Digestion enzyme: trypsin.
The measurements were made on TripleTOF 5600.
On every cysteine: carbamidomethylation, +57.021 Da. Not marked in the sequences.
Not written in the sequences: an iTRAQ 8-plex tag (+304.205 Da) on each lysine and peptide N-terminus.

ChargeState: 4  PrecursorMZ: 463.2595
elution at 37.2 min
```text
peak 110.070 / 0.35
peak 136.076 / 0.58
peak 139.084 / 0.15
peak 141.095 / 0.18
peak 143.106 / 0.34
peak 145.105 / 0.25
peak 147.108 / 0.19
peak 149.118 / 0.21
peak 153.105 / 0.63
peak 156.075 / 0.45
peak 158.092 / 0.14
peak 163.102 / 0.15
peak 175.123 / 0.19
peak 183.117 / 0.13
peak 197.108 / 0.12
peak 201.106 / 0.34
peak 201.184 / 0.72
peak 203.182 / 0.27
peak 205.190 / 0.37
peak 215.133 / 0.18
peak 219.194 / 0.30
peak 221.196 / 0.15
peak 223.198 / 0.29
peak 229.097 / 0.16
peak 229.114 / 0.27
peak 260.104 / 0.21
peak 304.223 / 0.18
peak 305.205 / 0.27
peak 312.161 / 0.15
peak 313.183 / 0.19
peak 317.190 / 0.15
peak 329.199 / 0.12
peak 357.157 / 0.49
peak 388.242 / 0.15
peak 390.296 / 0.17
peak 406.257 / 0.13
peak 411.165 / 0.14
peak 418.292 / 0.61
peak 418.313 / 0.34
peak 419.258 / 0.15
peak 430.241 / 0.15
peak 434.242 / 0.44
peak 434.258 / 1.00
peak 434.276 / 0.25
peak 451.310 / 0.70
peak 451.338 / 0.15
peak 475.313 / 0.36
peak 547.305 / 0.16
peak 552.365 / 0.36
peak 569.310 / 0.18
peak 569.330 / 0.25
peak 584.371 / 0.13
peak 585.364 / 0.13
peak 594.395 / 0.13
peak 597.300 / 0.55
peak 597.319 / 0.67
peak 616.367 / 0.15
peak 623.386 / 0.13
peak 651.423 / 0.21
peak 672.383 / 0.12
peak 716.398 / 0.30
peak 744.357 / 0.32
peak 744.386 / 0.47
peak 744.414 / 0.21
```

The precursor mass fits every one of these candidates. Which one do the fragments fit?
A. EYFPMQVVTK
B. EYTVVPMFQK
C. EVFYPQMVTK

A, sequence EYFPMQVVTK.

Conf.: firm, 99%
Identified fragments: Y immonium (136.076) | int(PMQ) (357.157) | a1 (406.257) | b1 (434.258) | y1 (451.310) | y2 (552.365) | a2 (569.330) | b2 (597.319) | y3 (651.423) | a3 (716.398) | b3 (744.386)